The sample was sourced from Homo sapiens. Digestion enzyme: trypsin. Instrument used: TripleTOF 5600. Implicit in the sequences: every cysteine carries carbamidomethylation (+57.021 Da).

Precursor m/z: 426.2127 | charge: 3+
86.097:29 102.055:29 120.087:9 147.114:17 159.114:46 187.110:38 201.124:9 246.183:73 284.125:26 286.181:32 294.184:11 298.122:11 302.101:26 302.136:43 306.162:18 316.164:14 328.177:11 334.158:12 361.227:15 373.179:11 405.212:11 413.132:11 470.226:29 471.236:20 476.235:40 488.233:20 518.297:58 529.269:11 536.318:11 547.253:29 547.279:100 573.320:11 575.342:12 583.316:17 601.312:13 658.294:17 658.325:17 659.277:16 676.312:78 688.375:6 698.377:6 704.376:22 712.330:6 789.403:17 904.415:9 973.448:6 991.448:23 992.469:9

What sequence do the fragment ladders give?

Neutral precursor mass: 1275.616 Da, from m/z 426.2127 at charge 3+.

y ladder from the C-terminus, baseline water + proton = 19.018:
y1 147.114: +128.096 = K
y2 246.183: +99.069 = V
y4 476.235: +230.052 = a gap consistent with D + D
y5 547.279: +71.044 = A
y6 676.312: +129.033 = E
y7 789.403: +113.091 = L/I
y8 904.415: +115.012 = D
y9 991.448: +87.033 = S
Mass difference, last y ion to MH+: 285.18 = an unread stretch

Here is the b series, read from the N-terminus and starting from a proton (1.007):
b2 187.110: +186.103 = a gap that could be S + V
b3 286.181: +99.071 = V
b5 488.233: +202.052 = a gap that could be D + S
b6 601.312: +113.079 = L/I

That gives {186.103}VSDLEA{230.052}VK; these steps do not settle the rest. L stands for leucine or isoleucine, which have the same mass.

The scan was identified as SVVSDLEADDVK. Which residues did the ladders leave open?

- SV: calculated 186.100, observed 186.103
- DD: calculated 230.054, observed 230.052
Peptide mass: 1275.619 Da (calculated).

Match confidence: confident, 99%
Peak annotations:
147.114 y1
246.183 y2
476.235 y4
547.279 y5
676.312 y6
789.403 y7
904.415 y8
991.448 y9
187.110 b2
286.181 b3
488.233 b5
601.312 b6
529.269 y5-H2O
658.294 y6-H2O
659.277 y6-NH3
973.448 y9-H2O
470.226 b5-H2O
583.316 b6-H2O
159.114 a2
284.125 internal-VSD-H2O
302.101 internal-ADD
302.136 internal-VSD
86.097 immonium L/I
102.055 immonium E